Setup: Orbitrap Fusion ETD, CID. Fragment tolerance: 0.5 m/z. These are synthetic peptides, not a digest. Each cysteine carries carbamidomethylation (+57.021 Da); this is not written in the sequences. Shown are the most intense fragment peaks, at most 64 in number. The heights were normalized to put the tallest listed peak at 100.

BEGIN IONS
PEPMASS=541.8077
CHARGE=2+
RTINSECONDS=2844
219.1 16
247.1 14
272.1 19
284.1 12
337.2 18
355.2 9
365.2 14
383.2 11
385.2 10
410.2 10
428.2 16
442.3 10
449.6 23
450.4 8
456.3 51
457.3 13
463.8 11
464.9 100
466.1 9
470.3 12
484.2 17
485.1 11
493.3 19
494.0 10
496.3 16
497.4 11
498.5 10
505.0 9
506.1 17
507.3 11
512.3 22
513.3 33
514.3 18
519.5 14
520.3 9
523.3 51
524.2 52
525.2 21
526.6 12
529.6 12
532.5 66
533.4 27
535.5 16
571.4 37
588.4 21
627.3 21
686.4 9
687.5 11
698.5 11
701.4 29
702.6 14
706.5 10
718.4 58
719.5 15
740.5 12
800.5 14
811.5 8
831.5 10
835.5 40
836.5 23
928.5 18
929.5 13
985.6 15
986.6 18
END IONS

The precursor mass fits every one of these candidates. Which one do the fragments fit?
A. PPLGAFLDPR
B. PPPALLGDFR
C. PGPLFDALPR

C fits best.

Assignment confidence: very high
Identified fragments: 272.1: y2 | 385.2: y3 | 456.3: y4 | 571.4: y5 | 718.4: y6 | 831.5: y7 | 928.5: y8 | 464.9: y8²⁺ | 985.6: y9 | 493.3: y9²⁺ | 365.2: b4 | 512.3: b5 | 627.3: b6 | 811.5: b8 | 337.2: a4 | 532.5: prec-H2O²⁺ | 457.3: y4 13C | 719.5: y6 13C | 929.5: y8 13C